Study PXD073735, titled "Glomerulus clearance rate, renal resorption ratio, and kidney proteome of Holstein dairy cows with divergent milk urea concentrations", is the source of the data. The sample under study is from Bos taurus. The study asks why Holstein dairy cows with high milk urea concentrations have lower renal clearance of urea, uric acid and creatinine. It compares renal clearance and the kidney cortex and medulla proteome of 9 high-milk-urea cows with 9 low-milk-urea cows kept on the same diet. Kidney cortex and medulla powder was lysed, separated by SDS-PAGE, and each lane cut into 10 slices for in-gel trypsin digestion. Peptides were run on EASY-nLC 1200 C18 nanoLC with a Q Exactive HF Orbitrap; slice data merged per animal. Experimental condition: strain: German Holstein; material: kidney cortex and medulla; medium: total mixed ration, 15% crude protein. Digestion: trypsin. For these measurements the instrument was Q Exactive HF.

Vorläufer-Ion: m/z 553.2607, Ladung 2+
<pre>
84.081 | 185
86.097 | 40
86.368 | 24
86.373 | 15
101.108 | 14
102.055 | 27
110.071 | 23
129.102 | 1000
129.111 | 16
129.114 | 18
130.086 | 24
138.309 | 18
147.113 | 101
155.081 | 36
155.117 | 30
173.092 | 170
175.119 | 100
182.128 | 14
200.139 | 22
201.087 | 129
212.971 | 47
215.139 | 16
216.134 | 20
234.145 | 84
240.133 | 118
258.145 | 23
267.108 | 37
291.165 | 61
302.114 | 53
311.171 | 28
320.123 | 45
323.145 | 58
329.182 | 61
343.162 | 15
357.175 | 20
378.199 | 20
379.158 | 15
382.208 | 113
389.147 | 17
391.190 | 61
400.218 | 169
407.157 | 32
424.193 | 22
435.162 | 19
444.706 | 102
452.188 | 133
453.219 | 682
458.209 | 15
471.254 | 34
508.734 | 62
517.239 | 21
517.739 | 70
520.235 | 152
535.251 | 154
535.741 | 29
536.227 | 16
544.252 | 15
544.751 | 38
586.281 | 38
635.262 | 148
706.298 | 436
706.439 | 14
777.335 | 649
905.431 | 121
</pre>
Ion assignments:
| m/z | ion |
|---|---|
| 175.12 | y1 +R |
| 391.19 | y3 +SE |
| 520.24 | y4 +E |
| 635.26 | y5 +D |
| 706.30 | y6 +A |
| 777.34 | y7 +A |
| 905.43 | y8 +K |
| 453.22 | y8++ |
| 517.74 | y9++ +E |
| 201.09 | b2 +AE |
| 329.18 | b3 +K |
| 400.22 | b4 +A |
| 471.25 | b5 +A |
| 586.28 | b6 +D |
| 444.71 | y8-NH3++ |
| 508.73 | y9-H2O++ |
| 311.17 | b3-H2O |
| 382.21 | b4-H2O |
| 173.09 | a2 |
| 544.25 | prec-H2O++ |
| 544.75 | prec-NH3++ |
| 200.14 | int(KA) |
| 240.13 | int(EK-H2O) |
| 258.15 | int(EK) |
| 84.08 | immonium K-NH3 |
| 101.11 | immonium K |
| 102.06 | immonium E |
| 129.11 | immonium R |
Candidate peptides: {"AEKAADESER": 0.99}
Modifications: none
Elemental formula: C43H72N14O20
Monoisotopic mass: 1104.5047 Da
Precursor mass error: +1.9 ppm
Explained intensity: 62%
Bonds covered: 8 of 9
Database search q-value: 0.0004
Observed mass: 1104.507 Da
Specificity: one end was not made by the enzyme